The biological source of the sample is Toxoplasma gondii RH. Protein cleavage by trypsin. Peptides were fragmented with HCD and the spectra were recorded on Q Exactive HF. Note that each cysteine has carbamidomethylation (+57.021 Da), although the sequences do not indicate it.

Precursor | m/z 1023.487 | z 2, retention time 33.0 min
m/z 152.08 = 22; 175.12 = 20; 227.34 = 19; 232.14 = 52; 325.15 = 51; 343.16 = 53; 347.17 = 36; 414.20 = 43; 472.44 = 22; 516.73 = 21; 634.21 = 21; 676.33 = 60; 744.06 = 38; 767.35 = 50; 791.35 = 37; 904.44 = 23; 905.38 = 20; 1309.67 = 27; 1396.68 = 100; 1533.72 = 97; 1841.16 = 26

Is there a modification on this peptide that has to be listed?
No modifications to list.

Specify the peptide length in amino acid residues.
Number of residues: 18.

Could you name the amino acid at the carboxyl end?
That is arginine (R).

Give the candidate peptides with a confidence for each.
EVNAVHSEYIIDLTDDGR (confidence 90%)

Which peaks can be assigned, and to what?
175.12 → y(1)
232.14 → y(2)
347.17 → y(3)
676.33 → y(6)
791.35 → y(7)
904.44 → y(8)
1396.68 → y(12)
1533.72 → y(13)
767.35 → y(13)++
343.16 → b(3)
414.20 → b(4)
325.15 → b(3)-H2O

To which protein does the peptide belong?
M16 family peptidase, putative (BN1205_017120, A0A0F7UYU2), residues 153 to 170; the same sequence is also encoded elsewhere (other genes: 1).

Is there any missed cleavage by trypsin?
No missed cleavages.

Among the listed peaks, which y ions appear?
y1, y2, y3, y6, y7, y8, y12 and y13.

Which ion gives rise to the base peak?
m/z 1396.68 is identified as y(12), representing the last 12 residues (SEYIIDLTDDGR), charge 1+.